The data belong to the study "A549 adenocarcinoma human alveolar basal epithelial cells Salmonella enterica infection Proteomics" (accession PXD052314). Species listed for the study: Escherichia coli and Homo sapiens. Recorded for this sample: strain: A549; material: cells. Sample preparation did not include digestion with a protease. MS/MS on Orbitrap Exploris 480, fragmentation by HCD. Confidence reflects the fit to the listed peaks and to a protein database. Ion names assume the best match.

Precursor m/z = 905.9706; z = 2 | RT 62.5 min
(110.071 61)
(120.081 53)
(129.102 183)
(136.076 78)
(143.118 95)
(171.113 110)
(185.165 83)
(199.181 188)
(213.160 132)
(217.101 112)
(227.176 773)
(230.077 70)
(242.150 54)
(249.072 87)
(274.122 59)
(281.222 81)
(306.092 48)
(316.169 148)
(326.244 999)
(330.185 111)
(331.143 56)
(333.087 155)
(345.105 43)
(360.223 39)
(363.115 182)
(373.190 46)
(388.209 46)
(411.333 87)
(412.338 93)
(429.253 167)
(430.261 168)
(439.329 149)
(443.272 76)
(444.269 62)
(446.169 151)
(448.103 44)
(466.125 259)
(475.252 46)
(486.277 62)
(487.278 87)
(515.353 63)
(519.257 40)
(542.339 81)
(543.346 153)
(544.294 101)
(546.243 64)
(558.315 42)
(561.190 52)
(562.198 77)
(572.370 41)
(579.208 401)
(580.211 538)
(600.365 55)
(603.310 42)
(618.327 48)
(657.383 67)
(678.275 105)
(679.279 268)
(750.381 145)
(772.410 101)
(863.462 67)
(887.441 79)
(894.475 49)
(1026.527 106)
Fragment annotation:
360.223	y3 +KVN
475.252	y4 +D
603.310	y5 +Q
750.381	y6 +F
863.462	y7 +I
1026.527	y8 +Y
171.113	b2 +AV
242.150	b3 +A
618.327	y10-18^2
143.118	a2
120.081	F immonium
136.076	Y immonium
Peptide matches:
* AVATTNNLYIFQDKVN (confidence 90%)
Chemical formula: C81H127N21O26
Precursor error: +0.3 ppm
Cleavages seen: 8 of 15
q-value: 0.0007
Protein match: Serine/threonine-protein phosphatase 2A 55 kDa regulatory subunit B alpha isoform (PPP2R2A, P63151)
Location: 432-447
Neutral mass: 1809.927 Da